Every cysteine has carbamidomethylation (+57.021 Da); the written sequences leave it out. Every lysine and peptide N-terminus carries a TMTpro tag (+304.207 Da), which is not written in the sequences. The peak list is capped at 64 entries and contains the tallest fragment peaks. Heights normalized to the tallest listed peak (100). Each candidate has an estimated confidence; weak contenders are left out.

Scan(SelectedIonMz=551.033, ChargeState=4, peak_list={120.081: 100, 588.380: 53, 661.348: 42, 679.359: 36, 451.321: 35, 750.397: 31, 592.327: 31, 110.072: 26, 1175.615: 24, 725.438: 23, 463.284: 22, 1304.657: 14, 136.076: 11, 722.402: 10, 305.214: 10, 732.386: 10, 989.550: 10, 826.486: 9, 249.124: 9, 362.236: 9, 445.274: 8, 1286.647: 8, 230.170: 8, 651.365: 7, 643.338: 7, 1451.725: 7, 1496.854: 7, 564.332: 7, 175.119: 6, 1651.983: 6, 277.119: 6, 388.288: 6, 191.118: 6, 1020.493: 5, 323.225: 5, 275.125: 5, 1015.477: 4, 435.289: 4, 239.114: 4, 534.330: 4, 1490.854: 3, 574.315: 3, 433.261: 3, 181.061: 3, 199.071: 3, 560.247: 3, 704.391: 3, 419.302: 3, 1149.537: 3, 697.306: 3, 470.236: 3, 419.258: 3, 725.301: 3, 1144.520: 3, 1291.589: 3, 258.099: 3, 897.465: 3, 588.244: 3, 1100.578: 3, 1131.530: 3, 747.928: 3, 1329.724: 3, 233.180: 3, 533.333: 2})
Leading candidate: GTESAFEGEYTHHK
Reliability: very strong
Modifications: only the fixed ones
Calculated mass: 2200.1046 Da
Cleavages seen: 12 of 13
Protein: Methionine-R-sulfoxide reductase B3 (MSRB3, Q8IXL7)
Precursor neutral mass: 2200.103 Da
Stretches of unproven order: G8-E9
What each peak is:
- immonium F, 120.081
- y2, 588.380
- b4-H2O, 661.348
- b4, 679.359
- y1, 451.321
- b5, 750.397
- b3, 592.327
- immonium H, 110.072
- y7, 1175.615
- y3, 725.438
- b2, 463.284
- y8, 1304.657
- immonium Y, 136.076
- a5, 722.402
- tag ion, 305.214
- b5-H2O, 732.386
- y5, 989.550
- y4, 826.486
- internal FE-CO, 249.124
- b1, 362.236
- b2-H2O, 445.274
- y8-H2O, 1286.647
- a4, 651.365
- y9, 1451.725
- a3, 564.332
- internal FE, 277.119
- internal HH, 275.125
- a2, 435.289
- internal TH, 239.114
- b3-H2O, 574.315
- b6, 897.465
- y6-H2O, 1100.578

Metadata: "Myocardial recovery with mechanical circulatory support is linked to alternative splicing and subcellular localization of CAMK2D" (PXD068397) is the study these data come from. Organism(s): Homo sapiens. The proteins had been digested by trypsin. Instrument = Q Exactive HF-X. Note that fragments of known charge are reported as if singly charged.